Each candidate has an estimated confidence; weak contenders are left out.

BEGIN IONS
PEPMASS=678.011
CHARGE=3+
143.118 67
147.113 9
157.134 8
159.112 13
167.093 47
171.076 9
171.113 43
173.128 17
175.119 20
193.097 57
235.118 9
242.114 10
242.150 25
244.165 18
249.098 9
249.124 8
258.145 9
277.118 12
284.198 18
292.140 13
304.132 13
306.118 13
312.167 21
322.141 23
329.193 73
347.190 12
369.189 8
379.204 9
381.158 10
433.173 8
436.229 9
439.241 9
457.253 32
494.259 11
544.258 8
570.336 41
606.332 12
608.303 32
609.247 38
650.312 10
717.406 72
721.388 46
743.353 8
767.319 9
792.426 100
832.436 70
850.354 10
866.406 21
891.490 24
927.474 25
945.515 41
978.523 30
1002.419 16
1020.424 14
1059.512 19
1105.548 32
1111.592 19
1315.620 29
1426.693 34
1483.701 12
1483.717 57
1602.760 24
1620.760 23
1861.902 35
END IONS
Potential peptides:
* AVIQH[+57.0215]PSHC[+57.0215]LDFLQPGR | toss-up, 40%
* AVIQHPSH[+57.0215]C[+57.0215]LDFLQPGR | long shot, 35%
The doubt is over which residue is modified.
Observed mass: 2031.011 Da
Labelled peaks for the first candidate: 175.119 [y1 +R] | 329.193 [y3 +PG] | 457.253 [y4 +Q] | 570.336 [y5 +L] | 717.406 [y6 +F] | 832.436 [y7 +D] | 945.515 [y8 +L] | 1105.548 [y9 +C[+57.0215]] | 1426.693 [y12 +PSH] | 1620.760 [y13 +H[+57.0215]] | 1861.902 [y15 +IQ] | 171.113 [b2 +AV] | 284.198 [b3 +I] | 606.332 [b5 +QH[+57.0215]] | 927.474 [b8 +PSH] | 544.258 [b9 2+ +C[+57.0215]] | 1315.620 [b11 +LD] | 312.167 [y3-NH3] | 439.241 [y4-H2O] | 1602.760 [y13-H2O] | 866.406 [y14-NH3 2+] | 143.118 [a2] | 242.150 [int(IQ)] | 292.140 [int(H[+57.0215]P)] | 436.229 [int(IQH[+57.0215])]

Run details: This sample is of Verticillium dahliae JR2 origin. Conditions of this sample: strain: JR2; material: mycelium; medium: simulated xylem medium; time: 2 days; extract: GFP pull-down eluate. The peptides result from digestion with trypsin. The experiment used Q Exactive HF as its mass spectrometer. These are deconvoluted peaks, so an ion of higher charge, the precursor included, can appear at its 1+ m/z.